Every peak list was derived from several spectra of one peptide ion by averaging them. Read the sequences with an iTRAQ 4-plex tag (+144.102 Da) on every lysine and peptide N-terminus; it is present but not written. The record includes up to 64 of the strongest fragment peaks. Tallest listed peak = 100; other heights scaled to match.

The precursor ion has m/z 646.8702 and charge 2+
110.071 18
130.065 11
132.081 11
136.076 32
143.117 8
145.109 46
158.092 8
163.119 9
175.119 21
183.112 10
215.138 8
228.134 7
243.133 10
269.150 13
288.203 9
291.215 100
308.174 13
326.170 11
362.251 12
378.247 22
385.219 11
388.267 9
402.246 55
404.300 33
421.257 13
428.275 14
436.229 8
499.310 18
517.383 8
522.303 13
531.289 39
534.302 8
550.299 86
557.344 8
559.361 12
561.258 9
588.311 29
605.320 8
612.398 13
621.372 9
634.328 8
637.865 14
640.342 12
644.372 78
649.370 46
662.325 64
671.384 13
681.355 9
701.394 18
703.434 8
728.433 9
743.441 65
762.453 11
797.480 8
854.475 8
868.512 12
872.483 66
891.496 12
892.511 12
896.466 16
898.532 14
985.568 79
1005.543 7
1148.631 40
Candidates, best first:
#1 YLEVLENIR [0.99]
Matched intensity: 55%; Backbone bonds with an ion: 8 of 8
Assigned peaks:
550.299	b_3
985.568	y_8
644.372	y_5
872.483	y_7
743.441	y_6
402.246	y_3
649.370	b_4
145.109	whole tag
531.289	y_4
136.076	immonium Y
175.119	y_1
637.865	precursor-H2O 2+
421.257	b_2
522.303	a_3
308.174	b_1
892.511	b_6 13C
891.496	b_6
762.453	b_5
385.219	y_3-NH3
243.133	internal LE
621.372	a_4
288.203	y_2
854.475	y_7-H2O
158.092	y_1-NH3
215.138	internal LE-CO
1005.543	b_7
228.134	internal NI

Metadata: Species sampled: Plasmodium falciparum. MS/MS fragmentation: HCD.